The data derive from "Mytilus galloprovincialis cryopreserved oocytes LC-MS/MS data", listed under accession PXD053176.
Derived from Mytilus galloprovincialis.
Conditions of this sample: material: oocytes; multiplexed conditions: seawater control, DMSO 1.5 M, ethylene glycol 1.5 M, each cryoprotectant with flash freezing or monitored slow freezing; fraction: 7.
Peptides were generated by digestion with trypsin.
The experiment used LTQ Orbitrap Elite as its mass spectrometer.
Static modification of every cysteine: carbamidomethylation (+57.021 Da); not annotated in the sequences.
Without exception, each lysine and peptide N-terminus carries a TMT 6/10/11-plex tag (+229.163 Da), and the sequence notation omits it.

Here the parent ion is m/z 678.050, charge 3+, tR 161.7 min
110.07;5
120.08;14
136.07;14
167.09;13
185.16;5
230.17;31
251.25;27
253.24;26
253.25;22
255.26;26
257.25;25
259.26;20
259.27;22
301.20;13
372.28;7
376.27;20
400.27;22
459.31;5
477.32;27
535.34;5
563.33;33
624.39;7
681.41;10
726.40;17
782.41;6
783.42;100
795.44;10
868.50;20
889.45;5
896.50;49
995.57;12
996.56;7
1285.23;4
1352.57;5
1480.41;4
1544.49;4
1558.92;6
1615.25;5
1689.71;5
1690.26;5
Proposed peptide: AVYYGLVLENGFTK, 0.99
Formula: C91[13C]8H152N18[15N]2O25; Calculated mass: 2031.1447 Da; Matched intensity: 63%; Bond coverage: 12 of 13; Measured neutral mass: 2031.128 Da; Order not fixed by the main ion series: L8-E9
Ions assigned: 376.27 [y1] | 477.32 [y2] | 624.39 [y3] | 681.41 [y4] | 795.44 [y5] | 301.20 [b1] | 400.27 [b2] | 563.33 [b3] | 726.40 [b4] | 783.42 [b5] | 896.50 [b6] | 995.57 [b7] | 459.31 [y2-H2O] | 372.28 [a2] | 535.34 [a3] | 868.50 [a6] | 120.08 [Imm-F] | 136.07 [Imm-Y] | 230.17 [cleaved tag]